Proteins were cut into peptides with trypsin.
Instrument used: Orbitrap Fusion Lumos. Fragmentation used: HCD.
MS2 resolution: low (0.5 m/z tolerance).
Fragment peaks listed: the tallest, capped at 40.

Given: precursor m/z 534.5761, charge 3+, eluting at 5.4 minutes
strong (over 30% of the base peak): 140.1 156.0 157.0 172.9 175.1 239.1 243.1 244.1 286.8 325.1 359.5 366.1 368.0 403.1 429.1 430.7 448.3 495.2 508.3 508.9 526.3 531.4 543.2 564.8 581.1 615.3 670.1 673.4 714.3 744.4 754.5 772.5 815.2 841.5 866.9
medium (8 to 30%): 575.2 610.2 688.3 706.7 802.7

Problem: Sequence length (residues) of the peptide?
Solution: 16 residues long.

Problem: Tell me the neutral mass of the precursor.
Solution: Using (m/z − 1.00728) × 3, the mass is 1600.706 Da.

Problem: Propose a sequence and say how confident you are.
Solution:
#1 SSSPRGEASSLNGESH [0.99]

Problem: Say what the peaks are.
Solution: y1 at 156.0, b2 at 175.1, y2 at 243.1, b6(2+) at 286.8, y4 at 429.1, y5 at 543.2, y14(2+) at 714.3

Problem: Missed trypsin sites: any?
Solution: No cut occurred after R5, so the count is 1.

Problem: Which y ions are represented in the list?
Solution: y1, y2, y4, y5 and y14.